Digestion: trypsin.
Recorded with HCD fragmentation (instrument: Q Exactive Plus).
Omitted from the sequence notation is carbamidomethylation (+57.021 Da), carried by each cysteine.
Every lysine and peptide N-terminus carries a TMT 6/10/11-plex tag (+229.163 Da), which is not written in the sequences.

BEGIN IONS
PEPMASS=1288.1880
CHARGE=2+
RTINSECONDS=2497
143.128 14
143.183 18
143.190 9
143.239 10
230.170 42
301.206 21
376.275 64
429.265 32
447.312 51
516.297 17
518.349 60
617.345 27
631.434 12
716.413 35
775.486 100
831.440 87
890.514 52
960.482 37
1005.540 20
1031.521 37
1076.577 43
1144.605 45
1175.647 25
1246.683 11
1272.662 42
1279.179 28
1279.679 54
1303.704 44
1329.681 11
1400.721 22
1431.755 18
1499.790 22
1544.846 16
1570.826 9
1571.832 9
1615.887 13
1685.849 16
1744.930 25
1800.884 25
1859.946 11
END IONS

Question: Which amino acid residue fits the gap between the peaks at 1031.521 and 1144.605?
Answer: The peaks are 113.084 apart, matching leucine or isoleucine (L/I) with residue mass 113.084.

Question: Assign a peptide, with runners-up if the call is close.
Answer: AQSTVDEALQGAVADDGSIAAK
How sure: 99%

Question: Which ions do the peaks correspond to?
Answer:
y1	376.275
y2	447.312
y3	518.349
y4	631.434
y6	775.486
y7	890.514
y8	1005.540
y9	1076.577
y10	1175.647
y11	1246.683
y12	1303.704
y13	1431.755
y14	1544.846
y15	1615.887
y16	1744.930
y17	1859.946
b1	301.206
b2	429.265
b3	516.297
b4	617.345
b5	716.413
b6	831.440
b7	960.482
b8	1031.521
b9	1144.605
b10	1272.662
b11	1329.681
b12	1400.721
b13	1499.790
b14	1570.826
b15	1685.849
b16	1800.884
precursor-H2O++	1279.179
precursor-NH3++	1279.679
intact tag	230.170
b14 isotope	1571.832

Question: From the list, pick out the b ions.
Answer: b1, b2, b3, b4, b5, b6, b7, b8, b9, b10, b11, b12, b13, b14, b15 and b16.

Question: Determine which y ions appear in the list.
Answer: y1, y2, y3, y4, y6, y7, y8, y9, y10, y11, y12, y13, y14, y15, y16 and y17.

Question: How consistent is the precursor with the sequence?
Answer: +2.8 ppm, based on a calculated m/z of 1288.1844.

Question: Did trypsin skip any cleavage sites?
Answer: Zero missed sites.